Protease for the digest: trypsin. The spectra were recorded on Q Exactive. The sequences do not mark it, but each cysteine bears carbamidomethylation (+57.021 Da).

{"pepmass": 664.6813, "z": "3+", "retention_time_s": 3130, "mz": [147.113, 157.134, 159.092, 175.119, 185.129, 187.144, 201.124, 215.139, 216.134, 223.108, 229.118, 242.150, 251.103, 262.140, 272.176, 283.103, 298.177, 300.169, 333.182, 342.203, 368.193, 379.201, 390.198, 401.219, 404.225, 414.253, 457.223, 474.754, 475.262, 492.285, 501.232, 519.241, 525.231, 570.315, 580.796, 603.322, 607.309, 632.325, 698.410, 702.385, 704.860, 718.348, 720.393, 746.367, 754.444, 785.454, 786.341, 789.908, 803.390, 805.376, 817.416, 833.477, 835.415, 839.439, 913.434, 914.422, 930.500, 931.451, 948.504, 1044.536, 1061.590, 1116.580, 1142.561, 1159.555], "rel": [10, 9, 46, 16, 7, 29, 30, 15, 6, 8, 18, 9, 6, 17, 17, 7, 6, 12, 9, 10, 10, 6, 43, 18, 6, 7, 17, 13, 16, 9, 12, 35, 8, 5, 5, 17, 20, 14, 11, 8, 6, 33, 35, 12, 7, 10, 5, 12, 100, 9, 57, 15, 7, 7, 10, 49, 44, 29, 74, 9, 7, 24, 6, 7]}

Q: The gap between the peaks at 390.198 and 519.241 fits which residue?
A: Observed difference: 129.043. Matching residue: glutamate (E). Residue mass: 129.043.

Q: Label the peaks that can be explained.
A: 147.113: y1; 201.124: internal LD-CO; 216.134: internal SK; 223.108: a2; 229.118: internal LD; 242.150: internal IQ; 251.103: b2; 262.140: y2; 342.203: internal LDL; 379.201: b3; 390.198: y4; 457.223: y9-H2O^2+; 474.754: b8^2+; 492.285: b4; 501.232: y5-H2O; 519.241: y5; 607.309: b5; 632.325: y6; 702.385: b6-H2O; 720.393: b6; 746.367: y7; 803.390: y8; 833.477: b7; 913.434: y9-H2O; 914.422: y9-NH3; 930.500: b8-H2O; 931.451: y9; 948.504: b8; 1044.536: y10; 1061.590: b9; 1159.555: y11

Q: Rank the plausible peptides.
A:
1. YSKLDLLDIQGNIEGADK: 99%